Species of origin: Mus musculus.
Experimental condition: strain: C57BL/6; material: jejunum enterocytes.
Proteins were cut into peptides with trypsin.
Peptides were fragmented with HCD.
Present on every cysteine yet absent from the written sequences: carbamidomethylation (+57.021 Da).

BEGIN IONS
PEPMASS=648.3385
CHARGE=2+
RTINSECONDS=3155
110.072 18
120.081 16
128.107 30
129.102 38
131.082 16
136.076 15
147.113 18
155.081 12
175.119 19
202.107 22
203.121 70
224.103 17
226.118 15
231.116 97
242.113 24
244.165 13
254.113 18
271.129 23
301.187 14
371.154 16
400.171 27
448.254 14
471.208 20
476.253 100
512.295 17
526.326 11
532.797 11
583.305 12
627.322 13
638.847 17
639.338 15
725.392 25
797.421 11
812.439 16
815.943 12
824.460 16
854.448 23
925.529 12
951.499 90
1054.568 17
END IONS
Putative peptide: [+42.0106]-AQEINHLFGPK (confidence 0.85)
PTMs: acetylation on the N-terminus | Chemical formula: C59H90N16O17 | Monoisotopic mass: 1294.6670 Da | Bond coverage: 7 of 10 | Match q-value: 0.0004 | Protein's organism: Mus musculus
Labelled peaks: [(110.07, "imm. H"), (120.08, "imm. F"), (129.10, "y1-H2O"), (147.11, "y1"), (224.10, "b2-H2O"), (242.11, "b2"), (244.17, "y2"), (301.19, "y3"), (371.15, "b3"), (448.25, "y4"), (583.31, "y10-NH3^2+"), (639.34, "p-H2O^2+"), (812.44, "y7"), (925.53, "y8"), (1054.57, "y9")]